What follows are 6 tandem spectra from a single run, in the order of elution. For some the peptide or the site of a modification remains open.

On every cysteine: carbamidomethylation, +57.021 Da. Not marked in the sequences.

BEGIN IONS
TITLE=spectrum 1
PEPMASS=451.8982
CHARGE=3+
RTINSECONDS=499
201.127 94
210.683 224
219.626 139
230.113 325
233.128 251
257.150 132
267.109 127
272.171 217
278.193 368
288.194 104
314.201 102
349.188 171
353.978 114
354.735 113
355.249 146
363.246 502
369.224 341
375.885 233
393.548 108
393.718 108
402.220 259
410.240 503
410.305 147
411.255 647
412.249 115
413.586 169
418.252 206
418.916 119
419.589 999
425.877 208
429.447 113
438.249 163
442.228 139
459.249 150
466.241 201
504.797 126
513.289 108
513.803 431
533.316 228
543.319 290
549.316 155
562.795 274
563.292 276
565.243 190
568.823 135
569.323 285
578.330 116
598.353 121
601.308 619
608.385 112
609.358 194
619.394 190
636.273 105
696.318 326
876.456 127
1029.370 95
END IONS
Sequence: TQSVR[+6.0201]S[+79.9663]PTPYK[+4.0251] 85%; or TQSVR[+6.0201]SPT[+79.9663]PYK[+4.0251] 5%; or TQS[+79.9663]VR[+6.0201]SPTPYK[+4.0251] 5%
These differ only in where the modification sits.
Explained peaks, taking the likeliest candidate: b(2) 230.113, y(2) 314.201, y(3) 411.255, y(9)-H3PO4++ 513.803, y(9)++ 562.795, y(9)++ M+1 563.292, b(5) 578.330, y(5) 609.358

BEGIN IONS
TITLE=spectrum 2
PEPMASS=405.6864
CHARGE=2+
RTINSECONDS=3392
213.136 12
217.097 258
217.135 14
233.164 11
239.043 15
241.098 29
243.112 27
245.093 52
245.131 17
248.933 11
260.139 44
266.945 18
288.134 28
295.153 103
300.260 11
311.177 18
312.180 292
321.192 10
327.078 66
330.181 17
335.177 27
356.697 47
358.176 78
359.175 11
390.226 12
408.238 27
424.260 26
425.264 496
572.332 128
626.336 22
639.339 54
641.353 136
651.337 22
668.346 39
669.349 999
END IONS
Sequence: none found

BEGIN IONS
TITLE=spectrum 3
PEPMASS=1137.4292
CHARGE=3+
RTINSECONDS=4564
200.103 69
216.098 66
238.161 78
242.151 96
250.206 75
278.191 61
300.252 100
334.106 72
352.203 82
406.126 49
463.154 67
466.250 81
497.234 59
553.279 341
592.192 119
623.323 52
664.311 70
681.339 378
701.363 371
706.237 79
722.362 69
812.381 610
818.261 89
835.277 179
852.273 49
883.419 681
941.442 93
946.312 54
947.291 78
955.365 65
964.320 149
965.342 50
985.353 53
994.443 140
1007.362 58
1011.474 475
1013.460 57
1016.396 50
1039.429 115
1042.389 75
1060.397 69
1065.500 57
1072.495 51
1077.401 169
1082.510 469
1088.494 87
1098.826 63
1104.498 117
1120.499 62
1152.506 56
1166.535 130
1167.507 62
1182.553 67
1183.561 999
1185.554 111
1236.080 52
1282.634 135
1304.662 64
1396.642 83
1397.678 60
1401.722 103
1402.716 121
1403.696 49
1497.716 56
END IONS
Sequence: ADM[+15.9949]EENEEIS[+79.9663]S[+79.9663]DEEETNVTAQAMQSNNGR[+6.0201] 80%; or ADM[+15.9949]EENEEISS[+79.9663]DEEET[+79.9663]NVTAQAMQSNNGR[+6.0201] 15%; or ADM[+15.9949]EENEEIS[+79.9663]SDEEET[+79.9663]NVTAQAMQSNNGR[+6.0201] 5%
These differ only in where the modification sits.
Explained peaks, taking the likeliest candidate: internal AQ 200.103, internal TN 216.098, y(2) 238.161, b(3) 334.106, y(3) 352.203, internal M[+15.9949]EE 406.126, b(4) 463.154, y(4) 466.250, y(9)-H2O++ 497.234, y(5) 553.279, b(5) 592.192, y(6)-NH3 664.311, y(6) 681.339, b(6) 706.237, y(7) 812.381, b(7)-NH3 818.261, b(7) 835.277, y(8) 883.419, b(8)-H2O 946.312, b(8)-NH3 947.291, b(8) 964.320, y(9)-NH3 994.443, y(9) 1011.474, b(9) 1077.401, y(10) 1082.510, y(11)-NH3 1166.535, y(11) 1183.561, y(12) 1282.634, y(14) 1497.716

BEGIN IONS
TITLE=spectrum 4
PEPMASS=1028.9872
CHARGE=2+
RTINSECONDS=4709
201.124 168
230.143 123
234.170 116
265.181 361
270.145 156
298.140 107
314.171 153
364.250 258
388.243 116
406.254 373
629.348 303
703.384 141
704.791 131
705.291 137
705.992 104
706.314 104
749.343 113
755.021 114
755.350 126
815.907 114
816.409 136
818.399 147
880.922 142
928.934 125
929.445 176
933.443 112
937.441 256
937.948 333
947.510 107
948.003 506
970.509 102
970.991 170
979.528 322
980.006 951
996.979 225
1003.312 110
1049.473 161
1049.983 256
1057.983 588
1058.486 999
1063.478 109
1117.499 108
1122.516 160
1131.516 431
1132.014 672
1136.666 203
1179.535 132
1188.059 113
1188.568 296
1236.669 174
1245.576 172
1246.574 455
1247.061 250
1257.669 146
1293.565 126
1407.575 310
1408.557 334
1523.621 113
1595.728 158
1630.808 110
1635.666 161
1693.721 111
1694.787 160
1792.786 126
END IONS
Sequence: S[+79.9663]SLGDM[+15.9949]FSPIR[+6.0201]DDAVVNK[+4.0251] 45%; or SSLGDM[+15.9949]FS[+79.9663]PIR[+6.0201]DDAVVNK[+4.0251] 25%; or another sequence or form 30%
These differ only in where the modification sits.
Explained peaks, taking the likeliest candidate: y(2) 265.181, b(3)-H3PO4 270.145, y(3) 364.250, b(12)++ 704.791, b(12)++ M+1 705.291, p-H3PO4++ 980.006, y(10) 1136.666, b(11) 1293.565, b(13) 1523.621, b(15)-H3PO4 1595.728, b(15) 1693.721, b(16) 1792.786

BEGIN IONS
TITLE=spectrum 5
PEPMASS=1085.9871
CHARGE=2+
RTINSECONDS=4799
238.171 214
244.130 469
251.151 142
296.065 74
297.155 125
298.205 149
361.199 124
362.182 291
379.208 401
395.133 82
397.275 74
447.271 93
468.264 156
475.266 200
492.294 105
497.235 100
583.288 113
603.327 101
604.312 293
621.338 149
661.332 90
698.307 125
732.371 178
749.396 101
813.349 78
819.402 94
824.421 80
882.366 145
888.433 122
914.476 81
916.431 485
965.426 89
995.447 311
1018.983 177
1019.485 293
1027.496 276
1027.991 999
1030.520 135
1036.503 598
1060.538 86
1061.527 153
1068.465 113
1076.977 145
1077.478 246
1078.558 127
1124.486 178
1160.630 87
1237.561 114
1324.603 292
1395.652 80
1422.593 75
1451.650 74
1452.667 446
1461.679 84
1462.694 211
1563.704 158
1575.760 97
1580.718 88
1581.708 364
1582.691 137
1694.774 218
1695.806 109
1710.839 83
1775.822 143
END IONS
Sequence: QLHLEGASLELS[+79.9663]DDDTESK[+4.0251] 99%
Explained peaks: y(2) 238.171, internal LH 251.151, b(3)-H2O 361.199, b(3)-NH3 362.182, b(3) 379.208, y(4) 468.264, b(9)++ 475.266, b(4) 492.294, y(5) 583.288, b(5)-H2O 603.327, b(5)-NH3 604.312, b(5) 621.338, b(6)-NH3 661.332, y(6) 698.307, b(7)-NH3 732.371, b(7) 749.396, y(7) 813.349, b(8)-NH3 819.402, y(8)-H3PO4 882.366, y(17)-H3PO4++ 916.431, y(17)++ 965.426, y(9)-H3PO4 995.447, b(10)-H2O 1060.538, b(10)-NH3 1061.527, p-H2O++ 1076.977, p-NH3++ 1077.478, b(10) 1078.558, y(10)-H3PO4 1124.486, y(11)-H3PO4 1237.561, y(12)-H3PO4 1324.603, y(13)-H3PO4 1395.652, y(12) 1422.593, y(14)-H3PO4 1452.667, y(15)-H3PO4 1581.708, y(16)-H3PO4 1694.774

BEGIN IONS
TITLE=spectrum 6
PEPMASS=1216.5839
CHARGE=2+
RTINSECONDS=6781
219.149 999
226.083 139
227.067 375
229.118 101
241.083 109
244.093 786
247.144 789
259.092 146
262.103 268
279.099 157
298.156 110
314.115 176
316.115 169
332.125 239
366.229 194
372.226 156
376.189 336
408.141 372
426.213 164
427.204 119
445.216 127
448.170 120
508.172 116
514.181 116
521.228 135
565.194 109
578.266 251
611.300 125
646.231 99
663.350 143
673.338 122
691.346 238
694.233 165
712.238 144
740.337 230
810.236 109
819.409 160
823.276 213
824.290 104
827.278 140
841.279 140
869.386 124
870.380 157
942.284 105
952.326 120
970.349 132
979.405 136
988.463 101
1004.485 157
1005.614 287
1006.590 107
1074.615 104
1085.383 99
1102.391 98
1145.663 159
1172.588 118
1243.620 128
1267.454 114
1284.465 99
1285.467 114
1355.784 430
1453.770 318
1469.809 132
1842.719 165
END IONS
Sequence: DYEIESQNPLASPTNT[+79.9663]LLGSAK[+4.0251] 45%; or DYEIESQNPLAS[+79.9663]PTNTLLGSAK[+4.0251] 30%; or DYEIESQNPLASPT[+79.9663]NTLLGSAK[+4.0251] 15%
These differ only in where the modification sits.
Explained peaks, taking the likeliest candidate: b(2) 279.099, y(4) 366.229, b(3) 408.141, b(4) 521.228, b(8) 979.405, y(11)-H3PO4 1074.615, y(12)-H3PO4 1145.663, y(11) 1172.588, y(12) 1243.620, y(14)-H3PO4 1355.784, y(14) 1453.770

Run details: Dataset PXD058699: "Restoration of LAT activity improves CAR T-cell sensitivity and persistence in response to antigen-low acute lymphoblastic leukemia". The sample under study is from Homo sapiens. Recorded for this sample: strain: Jurkat (CD22BBz CAR clone) co-incubated with NALM6; material: cells; time: 15 min co-incubation; extract: phosphopeptides (TiO2 and Fe-NTA enrichment); fraction: high pH fraction 5. The peptides result from digestion with trypsin. Setup: Q Exactive HF-X, HCD.